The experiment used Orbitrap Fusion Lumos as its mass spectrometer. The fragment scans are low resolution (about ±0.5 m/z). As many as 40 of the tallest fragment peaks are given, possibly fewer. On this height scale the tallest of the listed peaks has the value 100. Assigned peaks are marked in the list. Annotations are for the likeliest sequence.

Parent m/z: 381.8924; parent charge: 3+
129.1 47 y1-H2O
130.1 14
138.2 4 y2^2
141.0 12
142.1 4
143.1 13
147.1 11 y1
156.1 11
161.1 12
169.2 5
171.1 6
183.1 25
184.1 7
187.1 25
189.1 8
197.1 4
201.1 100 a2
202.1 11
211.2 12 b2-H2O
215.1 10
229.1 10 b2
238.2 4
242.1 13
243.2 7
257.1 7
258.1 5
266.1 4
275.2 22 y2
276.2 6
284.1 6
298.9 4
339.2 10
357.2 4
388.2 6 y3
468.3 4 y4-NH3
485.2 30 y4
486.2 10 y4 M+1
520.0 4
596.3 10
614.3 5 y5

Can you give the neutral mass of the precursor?
It comes to 1142.655 Da, via (m/z − 1.00728) × 3.

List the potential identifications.
DLSTIEPLKK
Certainty: 0.85
Competing matches: EVKKELIDK(ac) (0.10)

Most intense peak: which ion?
m/z: 201.1 | Ion: a2 | Description: the first 2 residues (DL), charge 1+, minus CO